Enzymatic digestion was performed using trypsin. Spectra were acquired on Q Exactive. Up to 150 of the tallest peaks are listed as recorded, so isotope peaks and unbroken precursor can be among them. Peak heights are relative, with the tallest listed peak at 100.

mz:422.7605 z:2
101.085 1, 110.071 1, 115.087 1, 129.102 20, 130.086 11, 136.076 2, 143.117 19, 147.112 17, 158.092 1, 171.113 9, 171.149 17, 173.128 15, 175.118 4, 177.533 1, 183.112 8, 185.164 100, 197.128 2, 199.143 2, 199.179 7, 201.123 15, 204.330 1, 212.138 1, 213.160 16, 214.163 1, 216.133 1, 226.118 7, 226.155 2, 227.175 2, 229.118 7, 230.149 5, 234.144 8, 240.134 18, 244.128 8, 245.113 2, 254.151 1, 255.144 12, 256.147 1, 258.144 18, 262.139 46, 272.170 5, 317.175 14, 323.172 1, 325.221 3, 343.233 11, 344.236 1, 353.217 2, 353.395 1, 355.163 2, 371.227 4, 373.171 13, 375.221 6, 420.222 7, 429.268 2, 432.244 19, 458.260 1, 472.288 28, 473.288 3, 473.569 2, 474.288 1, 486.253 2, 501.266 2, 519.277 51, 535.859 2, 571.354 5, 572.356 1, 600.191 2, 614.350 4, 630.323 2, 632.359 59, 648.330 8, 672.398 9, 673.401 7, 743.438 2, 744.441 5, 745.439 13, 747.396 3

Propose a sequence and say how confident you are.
{"VIISGIDK": "near certain, 99%"}

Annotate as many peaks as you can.
129.102 y(1)-H2O, 130.086 y(1)-NH3, 147.112 y(1), 173.128 int IS-CO, 183.112 int IS-H2O, 185.164 a(2), 199.179 int II-CO, 201.123 int IS, 213.160 b(2), 214.163 b(2) iso1, 227.175 int II, 229.118 int ID, 240.134 int ISG-H2O, 244.128 y(2)-H2O, 245.113 y(2)-NH3, 258.144 int ISG, 262.139 y(2), 373.171 int SGID, 375.221 y(3), 432.244 y(4), 501.266 y(5)-H2O, 519.277 y(5), 614.350 y(6)-H2O, 632.359 y(6), 745.439 y(7)
Likely interfering peptide: VATVSLPR (2+), giving 171.113 b(2), 175.118 y(1), 272.170 y(2), 371.227 b(4), 458.260 b(5), 472.288 y(4), 571.354 y(5), 672.398 y(6), 743.438 y(7)